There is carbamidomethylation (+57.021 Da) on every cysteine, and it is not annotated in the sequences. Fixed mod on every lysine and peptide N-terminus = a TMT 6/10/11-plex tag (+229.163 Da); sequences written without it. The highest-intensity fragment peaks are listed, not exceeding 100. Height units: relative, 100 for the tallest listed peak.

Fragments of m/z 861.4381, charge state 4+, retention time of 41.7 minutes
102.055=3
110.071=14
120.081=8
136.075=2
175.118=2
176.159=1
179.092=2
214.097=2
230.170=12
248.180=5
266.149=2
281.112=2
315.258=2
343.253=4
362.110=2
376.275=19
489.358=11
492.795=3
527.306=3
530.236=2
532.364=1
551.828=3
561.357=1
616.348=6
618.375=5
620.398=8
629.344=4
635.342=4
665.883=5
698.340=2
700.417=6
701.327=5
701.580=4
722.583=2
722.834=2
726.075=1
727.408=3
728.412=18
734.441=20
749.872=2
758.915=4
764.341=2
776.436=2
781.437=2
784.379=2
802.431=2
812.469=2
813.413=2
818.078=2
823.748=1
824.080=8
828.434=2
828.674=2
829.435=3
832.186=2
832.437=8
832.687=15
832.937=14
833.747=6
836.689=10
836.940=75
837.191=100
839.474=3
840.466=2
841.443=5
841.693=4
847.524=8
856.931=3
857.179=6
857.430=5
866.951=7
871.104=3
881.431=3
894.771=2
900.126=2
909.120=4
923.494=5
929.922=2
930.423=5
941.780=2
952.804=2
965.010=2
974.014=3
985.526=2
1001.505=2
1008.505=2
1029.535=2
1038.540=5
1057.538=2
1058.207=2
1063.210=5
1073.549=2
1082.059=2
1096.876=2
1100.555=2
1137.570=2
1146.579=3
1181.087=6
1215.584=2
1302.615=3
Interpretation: ISEGKEEVGESELTESES(ph)HLNMLK
Conf.: 85%
Could also be: ISEGKEEVGESELTES(ph)ESHLNMLK (prob. 10%)
Elemental formula: C135[13C]12H244N32[15N]3O54PS; Explained intensity: 61%; Bonds covered: 18 of 23; From protein: Cationic amino acid transporter 2 (slc7a2, Q5PR34); Position in protein: 443-466; Residues the ladder does not order: S2-G4, K5-E6, E7-V8, G9-E10
Fragment ions for the first candidate:
- y(1) +K, 376.28
- y(2) +L, 489.36
- y(3) +M, 620.40
- y(4) +N, 734.44
- y(5) +L, 847.52
- y(6)^2+ +H, 492.80
- b(1) +I, 343.25
- b(4) +SEG, 616.35
- b(6)^2+ +KE, 551.83
- b(8)^2+ +EV, 665.88
- b(10)^2+ +GE, 758.92
- b(11)^2+ +S, 802.43
- b(12)^2+ +E, 866.95
- b(13)^2+ +L, 923.49
- b(14)^2+ +T, 974.01
- b(15)^2+ +E, 1038.54
- b(16)^2+ +S, 1082.06
- b(17)^2+ +E, 1146.58
- b(21)^3+, 941.78
- y(7)-98^2+, 527.31
- y(9)-98^2+, 635.34
- y(17)-98^2+, 1057.54
- b(14)-18^2+, 965.01
- b(15)-18^2+, 1029.54
- b(16)-17^2+, 1073.55
- b(17)-18^2+, 1137.57
- b(18)-98^2+, 1181.09
- a(1), 315.26
- precursor-98^4+, 836.94
- precursor-18^4+, 856.93
- precursor-17^4+, 857.18
- immonium E, 102.06
- immonium H, 110.07
- cleaved tag, 230.17
- precursor-98^4+ M+1, 837.19
- precursor-17^4+ M+1, 857.43

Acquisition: The sample was sourced from Danio rerio. The sample: material: liver; extract: IMAC phosphopeptide enrichment; tmt mix: wild type and elovl6 knockout livers. Digestion: trypsin. Instrument used: Q Exactive Plus. Fragmentation used: HCD.